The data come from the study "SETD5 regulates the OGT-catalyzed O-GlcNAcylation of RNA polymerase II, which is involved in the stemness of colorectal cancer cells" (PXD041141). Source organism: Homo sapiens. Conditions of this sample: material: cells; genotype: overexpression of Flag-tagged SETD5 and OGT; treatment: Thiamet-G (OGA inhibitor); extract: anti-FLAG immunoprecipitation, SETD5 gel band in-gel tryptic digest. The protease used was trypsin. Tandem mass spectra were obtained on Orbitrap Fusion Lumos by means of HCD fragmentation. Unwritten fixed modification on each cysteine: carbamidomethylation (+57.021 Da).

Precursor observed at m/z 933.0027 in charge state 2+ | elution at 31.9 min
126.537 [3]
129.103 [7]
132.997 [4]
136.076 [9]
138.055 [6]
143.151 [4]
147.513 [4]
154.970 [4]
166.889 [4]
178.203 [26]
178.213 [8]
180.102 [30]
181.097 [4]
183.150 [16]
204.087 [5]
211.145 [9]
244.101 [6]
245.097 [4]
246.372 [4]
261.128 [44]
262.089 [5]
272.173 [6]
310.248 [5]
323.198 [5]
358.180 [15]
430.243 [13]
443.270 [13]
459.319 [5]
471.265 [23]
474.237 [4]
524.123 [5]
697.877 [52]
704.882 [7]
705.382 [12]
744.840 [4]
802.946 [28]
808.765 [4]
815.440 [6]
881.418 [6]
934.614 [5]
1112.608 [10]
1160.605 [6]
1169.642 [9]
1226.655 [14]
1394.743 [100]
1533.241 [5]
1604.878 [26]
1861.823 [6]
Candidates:
1. IM[Oxidation]PLPAGGPSISQGLPASR (prob. 0.90)
Modifications: oxidation on M2
Formula: C81H137N23O25S
Calculated mass: 1863.9877 Da
Precursor mass error: +1.7 ppm
Matched intensity: 64%
Bonds covered: 8 of 18
Protein match: Nuclear receptor corepressor 1 (NCOR1, O75376)
Protein positions: 1795-1813
Taxon: Homo sapiens
Neutral mass: 1863.991 Da
Order not shown by the fragments: I1-M2, P5-A6, P9-I11, S12-L15, P16-R19
Assigned peaks: 183.150 int PL-CO | 211.145 int PL | 245.097 int M[Oxidation]P | 261.128 b2 | 358.180 b3 | 430.243 y4 | 443.270 a4 | 471.265 b4 | 697.877 y15++ | 802.946 y17++ | 815.440 y8 | 1112.608 y11 | 1169.642 y12 | 1226.655 y13 | 1394.743 y15 | 1604.878 y17